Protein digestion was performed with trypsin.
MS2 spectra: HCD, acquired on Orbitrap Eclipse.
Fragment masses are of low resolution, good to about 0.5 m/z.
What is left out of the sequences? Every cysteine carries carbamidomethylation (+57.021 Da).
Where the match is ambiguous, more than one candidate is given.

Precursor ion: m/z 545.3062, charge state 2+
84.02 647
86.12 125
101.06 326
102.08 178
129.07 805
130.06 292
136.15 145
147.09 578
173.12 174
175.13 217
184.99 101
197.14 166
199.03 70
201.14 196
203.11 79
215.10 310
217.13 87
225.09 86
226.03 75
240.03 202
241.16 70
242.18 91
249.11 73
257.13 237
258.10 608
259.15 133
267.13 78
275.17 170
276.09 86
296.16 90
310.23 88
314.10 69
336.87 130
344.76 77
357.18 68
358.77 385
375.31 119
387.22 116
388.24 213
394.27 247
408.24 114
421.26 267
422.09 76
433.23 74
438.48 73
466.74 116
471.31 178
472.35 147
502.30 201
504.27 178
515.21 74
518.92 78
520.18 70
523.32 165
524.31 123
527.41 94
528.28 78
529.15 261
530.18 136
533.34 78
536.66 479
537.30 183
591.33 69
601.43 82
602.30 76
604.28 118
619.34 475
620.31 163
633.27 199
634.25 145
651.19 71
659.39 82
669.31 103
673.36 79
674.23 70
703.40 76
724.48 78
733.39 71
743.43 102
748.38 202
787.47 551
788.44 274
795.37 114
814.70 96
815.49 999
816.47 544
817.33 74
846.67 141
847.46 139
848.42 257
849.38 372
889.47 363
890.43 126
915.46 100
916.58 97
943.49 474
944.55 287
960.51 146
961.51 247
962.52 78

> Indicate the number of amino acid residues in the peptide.
It contains 9 residues.

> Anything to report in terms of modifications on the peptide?
Negative.

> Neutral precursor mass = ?
Subtract 1.00728 from the m/z and multiply the result by 2: 1088.598 Da.

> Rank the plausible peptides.
1. SLRDFNIPK (85%)
2. YTRPTPVQK (5%)

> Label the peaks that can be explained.
y1+ 147.09
y4+ 471.31
y7+ 889.47
b2+ 201.14
b5+ 619.34
b8+ 943.49
y1-H2O+ 129.07
a2+ 173.12
a5+ 591.33
prec-H2O++ 536.66
imm(L/I) 86.12
b5+ iso1 620.31
y7+ iso1 890.43
b8+ iso1 944.55

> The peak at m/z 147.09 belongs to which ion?
For m/z 147.09, the assignment is y1+: the last residue (K), charge 1+.

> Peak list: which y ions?
y1, y4 and y7.

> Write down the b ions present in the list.
b2, b5 and b8.